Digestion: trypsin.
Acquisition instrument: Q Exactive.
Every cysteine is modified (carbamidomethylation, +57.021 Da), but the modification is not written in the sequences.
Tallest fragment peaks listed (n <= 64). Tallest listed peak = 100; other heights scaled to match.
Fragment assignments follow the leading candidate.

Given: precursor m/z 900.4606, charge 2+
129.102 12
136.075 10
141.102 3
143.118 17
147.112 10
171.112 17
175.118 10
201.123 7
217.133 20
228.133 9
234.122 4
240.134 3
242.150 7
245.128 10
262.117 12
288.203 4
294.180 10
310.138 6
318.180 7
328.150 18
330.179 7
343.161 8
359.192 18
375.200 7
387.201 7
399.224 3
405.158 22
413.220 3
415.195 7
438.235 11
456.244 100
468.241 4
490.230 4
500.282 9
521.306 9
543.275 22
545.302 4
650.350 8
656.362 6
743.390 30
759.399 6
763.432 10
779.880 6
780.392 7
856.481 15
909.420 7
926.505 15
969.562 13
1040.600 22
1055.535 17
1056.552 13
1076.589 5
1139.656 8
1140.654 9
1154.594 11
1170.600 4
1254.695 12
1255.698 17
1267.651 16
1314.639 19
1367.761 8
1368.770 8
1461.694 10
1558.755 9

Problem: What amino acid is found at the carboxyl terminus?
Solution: That is lysine (K).

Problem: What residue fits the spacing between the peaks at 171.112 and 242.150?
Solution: That is a gap of 71.038, so it matches alanine (A) (residue mass 71.037).

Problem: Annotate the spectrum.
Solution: y1+ (147.11), y2+ (294.18), y4+ (521.31), y5+ (650.35), y6+ (763.43), y7+ (926.51), y8+ (1055.54), y9+ (1154.59), y10+ (1314.64), y11+ (1461.69), y12+ (1558.76), y12++ (779.88), b2+ (171.11), b3+ (242.15), y1-H2O+ (129.10), a2+ (143.12), internal-NLF (375.20), internal-PFC (405.16), imm Y (136.08)

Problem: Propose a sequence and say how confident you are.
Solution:
  GLAPFCVEYLENLFK	high

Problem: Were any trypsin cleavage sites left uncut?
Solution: None present.

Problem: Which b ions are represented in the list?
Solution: b2 and b3.

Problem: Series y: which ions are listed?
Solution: y1, y2, y4, y5, y6, y7, y8, y9, y10, y11 and y12.

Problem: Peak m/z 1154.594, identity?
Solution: The identity of the m/z 1154.594 peak is y9+: the last 9 residues (VEYLENLFK), charge 1+.